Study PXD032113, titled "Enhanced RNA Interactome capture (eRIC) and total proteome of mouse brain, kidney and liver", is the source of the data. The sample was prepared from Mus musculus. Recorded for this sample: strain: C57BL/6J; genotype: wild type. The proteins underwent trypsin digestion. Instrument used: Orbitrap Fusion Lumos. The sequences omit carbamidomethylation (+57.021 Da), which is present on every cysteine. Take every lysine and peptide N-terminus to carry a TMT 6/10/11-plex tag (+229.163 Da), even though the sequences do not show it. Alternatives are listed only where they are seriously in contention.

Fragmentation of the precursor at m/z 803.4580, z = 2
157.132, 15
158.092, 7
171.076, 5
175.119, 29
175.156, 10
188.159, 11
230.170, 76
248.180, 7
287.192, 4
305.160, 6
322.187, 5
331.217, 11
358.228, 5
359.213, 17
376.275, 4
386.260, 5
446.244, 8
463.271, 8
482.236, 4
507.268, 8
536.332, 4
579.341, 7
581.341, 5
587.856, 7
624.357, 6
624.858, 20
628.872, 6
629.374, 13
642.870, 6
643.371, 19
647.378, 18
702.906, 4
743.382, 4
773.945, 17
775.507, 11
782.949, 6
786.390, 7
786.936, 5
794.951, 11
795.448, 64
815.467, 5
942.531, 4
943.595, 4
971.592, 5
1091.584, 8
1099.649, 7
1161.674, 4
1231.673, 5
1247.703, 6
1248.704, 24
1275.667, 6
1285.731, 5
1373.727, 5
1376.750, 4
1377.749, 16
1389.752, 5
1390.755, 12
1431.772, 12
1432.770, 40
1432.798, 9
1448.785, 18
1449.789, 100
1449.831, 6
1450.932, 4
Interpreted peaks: 175.119 y1+, 322.187 y2+, 507.268 y4+, 1247.703 y9+, 624.357 y9++, 359.213 b1+, 446.244 b2+, 971.592 b5+, 1099.649 b6+, 642.870 b8++, 158.092 y1-NH3+, 305.160 y2-NH3+, 786.390 y7-NH3+, 331.217 a1+, 775.507 a3+, 943.595 a5+, 794.951 p-NH3++, 482.236 PAQGQ internal, 230.170 whole tag
Peptide call: ESKPAQGQFR
Reliability: confident
Lower-ranked matches: none
Calculated mass: 1604.9040 Da
Share of listed intensity explained: 29%
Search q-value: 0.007
From protein: Collagen alpha-1(XIV) chain (Col14a1, Q80X19)
Residues: 107-116
Organism: Mus musculus
Precursor neutral mass: 1604.901 Da
Stretches of unproven order: K3-A5, G7-Q8